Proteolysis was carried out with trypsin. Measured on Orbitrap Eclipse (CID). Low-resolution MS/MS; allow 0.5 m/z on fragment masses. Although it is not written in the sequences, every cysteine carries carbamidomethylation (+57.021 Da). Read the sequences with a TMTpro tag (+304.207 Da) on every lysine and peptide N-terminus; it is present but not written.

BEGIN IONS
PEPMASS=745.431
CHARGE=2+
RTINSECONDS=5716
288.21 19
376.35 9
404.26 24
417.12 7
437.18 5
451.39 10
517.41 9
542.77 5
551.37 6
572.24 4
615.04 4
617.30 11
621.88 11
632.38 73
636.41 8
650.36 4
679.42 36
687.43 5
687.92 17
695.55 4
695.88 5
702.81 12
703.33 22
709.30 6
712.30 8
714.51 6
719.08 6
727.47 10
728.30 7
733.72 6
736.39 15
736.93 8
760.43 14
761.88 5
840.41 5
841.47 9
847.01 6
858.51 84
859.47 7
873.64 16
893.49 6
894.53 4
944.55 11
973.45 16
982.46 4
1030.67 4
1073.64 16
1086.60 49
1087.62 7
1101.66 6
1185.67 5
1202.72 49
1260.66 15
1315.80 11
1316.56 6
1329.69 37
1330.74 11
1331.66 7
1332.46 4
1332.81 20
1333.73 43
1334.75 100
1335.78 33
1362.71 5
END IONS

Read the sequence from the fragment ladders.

Precursor m/z 745.431 at 2+ works out to 1488.847 Da neutral mass.

y series, read from the C-terminus, starting from water plus a proton (19.018):
y2 288.21: +269.19 = possibly L/I + R (order not shown)
y3 417.12: +128.91 = E
y5 617.30: +200.18 = possibly A + E, or L/I + S, or T + V (order not shown)
y7 858.51: +241.21 = possibly L/I + Q (order not shown)
y8 973.45: +114.94 = D
y9 1086.60: +113.15 = L/I
Last y -> MH+ (whole peptide): 403.25 = V with the terminal +304.21

The b-ion series, read from the N-terminus, with a start of 1.007 (one proton):
b1 404.26: +403.25 = V with the terminal +304.21
b2 517.41: +113.15 = L/I
b3 632.38: +114.97 = D
b4 760.43: +128.05 = Q
b5 873.64: +113.21 = L/I
b6 944.55: +70.91 = A
b7 1073.64: +129.09 = E
b8 1202.72: +129.08 = E
b9 1315.80: +113.08 = L/I
Remainder from the last b ion to MH+ minus water: 156.04 = R

Result: VLDQLAEELR, 1488.847 Da (calculated). These steps cannot tell L from I.

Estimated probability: 99%
Peak annotations: 288.21 y2, 417.12 y3, 617.30 y5, 858.51 y7, 973.45 y8, 1086.60 y9, 404.26 b1, 517.41 b2, 632.38 b3, 760.43 b4, 873.64 b5, 944.55 b6, 1073.64 b7, 1202.72 b8, 1315.80 b9, 712.30 y6-H2O, 840.41 y7-H2O, 841.47 y7-NH3, 1185.67 b8-NH3, 376.35 a1, 736.39 prec-H2O++, 859.47 y7 isotope, 1087.62 y9 isotope